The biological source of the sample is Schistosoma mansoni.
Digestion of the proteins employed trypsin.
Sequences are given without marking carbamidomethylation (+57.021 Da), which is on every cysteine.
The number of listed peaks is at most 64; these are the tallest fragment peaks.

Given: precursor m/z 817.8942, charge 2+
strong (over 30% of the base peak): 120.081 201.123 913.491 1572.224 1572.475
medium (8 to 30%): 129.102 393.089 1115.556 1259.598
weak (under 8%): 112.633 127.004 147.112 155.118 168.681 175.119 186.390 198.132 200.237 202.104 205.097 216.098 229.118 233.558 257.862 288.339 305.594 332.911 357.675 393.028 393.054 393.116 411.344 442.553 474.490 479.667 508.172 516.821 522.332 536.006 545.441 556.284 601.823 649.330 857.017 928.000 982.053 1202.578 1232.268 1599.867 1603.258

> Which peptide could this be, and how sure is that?
DIFGSSDPFLAFYR, 99%

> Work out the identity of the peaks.
120.081 Imm-F | 175.119 y1 | 201.123 a2 | 205.097 int FG | 229.118 b2 | 556.284 y4 | 913.491 y7 | 1115.556 y9 | 1202.578 y10 | 1259.598 y11

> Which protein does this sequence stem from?
Copine-3 (A0A3Q0KGJ6), residues 156 to 169.

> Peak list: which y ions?
y1, y4, y7, y9, y10 and y11.

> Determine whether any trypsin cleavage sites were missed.
Zero missed sites.